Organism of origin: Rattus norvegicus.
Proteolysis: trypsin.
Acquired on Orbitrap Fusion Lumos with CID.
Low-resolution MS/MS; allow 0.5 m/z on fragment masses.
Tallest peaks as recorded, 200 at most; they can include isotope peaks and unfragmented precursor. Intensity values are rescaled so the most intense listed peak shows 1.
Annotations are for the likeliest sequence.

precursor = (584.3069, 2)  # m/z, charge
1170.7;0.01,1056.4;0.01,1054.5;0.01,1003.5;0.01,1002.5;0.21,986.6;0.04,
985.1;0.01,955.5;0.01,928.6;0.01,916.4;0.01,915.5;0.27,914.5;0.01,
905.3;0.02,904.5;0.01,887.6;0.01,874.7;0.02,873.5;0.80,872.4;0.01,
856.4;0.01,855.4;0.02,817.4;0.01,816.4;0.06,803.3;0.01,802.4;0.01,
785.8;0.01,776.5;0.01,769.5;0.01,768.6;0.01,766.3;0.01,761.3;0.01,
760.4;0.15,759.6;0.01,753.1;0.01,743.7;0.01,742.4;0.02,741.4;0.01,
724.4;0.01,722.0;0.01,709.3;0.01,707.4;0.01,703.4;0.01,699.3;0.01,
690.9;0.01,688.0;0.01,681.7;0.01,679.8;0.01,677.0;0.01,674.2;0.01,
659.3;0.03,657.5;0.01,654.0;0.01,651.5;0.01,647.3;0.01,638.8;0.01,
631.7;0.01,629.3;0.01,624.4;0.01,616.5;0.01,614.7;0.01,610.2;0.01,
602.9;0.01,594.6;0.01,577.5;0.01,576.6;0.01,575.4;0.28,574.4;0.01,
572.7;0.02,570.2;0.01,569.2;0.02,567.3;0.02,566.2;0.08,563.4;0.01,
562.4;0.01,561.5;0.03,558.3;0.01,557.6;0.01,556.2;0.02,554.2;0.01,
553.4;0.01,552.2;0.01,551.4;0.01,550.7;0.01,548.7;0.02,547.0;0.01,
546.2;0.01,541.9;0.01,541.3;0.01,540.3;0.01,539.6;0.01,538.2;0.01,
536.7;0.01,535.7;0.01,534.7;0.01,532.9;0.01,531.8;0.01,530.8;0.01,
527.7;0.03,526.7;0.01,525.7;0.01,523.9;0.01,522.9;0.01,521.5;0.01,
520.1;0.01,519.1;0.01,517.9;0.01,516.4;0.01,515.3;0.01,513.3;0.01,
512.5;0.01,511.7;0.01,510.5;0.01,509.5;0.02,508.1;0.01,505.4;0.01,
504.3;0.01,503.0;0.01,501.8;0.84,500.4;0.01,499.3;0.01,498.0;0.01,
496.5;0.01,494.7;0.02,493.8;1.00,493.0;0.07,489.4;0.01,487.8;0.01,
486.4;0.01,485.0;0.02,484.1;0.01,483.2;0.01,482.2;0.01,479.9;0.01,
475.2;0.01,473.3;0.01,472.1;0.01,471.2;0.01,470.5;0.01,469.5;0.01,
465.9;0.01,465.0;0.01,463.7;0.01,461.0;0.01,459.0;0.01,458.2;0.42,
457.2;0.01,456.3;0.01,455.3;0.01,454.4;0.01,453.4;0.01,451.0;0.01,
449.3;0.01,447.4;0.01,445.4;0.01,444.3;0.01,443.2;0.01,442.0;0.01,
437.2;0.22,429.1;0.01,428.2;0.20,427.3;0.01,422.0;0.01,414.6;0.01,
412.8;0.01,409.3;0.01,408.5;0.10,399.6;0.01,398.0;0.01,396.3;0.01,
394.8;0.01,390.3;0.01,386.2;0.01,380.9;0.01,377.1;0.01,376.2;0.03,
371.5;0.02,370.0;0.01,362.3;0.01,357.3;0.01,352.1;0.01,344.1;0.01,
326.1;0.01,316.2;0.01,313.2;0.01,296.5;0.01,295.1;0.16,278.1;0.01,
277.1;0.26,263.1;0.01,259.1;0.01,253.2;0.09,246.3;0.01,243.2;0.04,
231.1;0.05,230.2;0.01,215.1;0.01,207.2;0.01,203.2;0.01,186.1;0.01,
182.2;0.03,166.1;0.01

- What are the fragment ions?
  y2-H2O 277.1 | y2 295.1 | y4 509.5 | y4 iso1 510.5 | p-H2O^2+ 575.4 | b4 659.3 | b5 760.4 | b5 iso1 761.3 | b6 873.5 | b6 iso1 874.7 | b7 1002.5 | b7 iso1 1003.5

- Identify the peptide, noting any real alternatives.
  (tmt)-VDNTTIEF [very strong]

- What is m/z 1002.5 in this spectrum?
  m/z 1002.5, ion b7, the first 7 residues (VDNTTIE), charge 1+.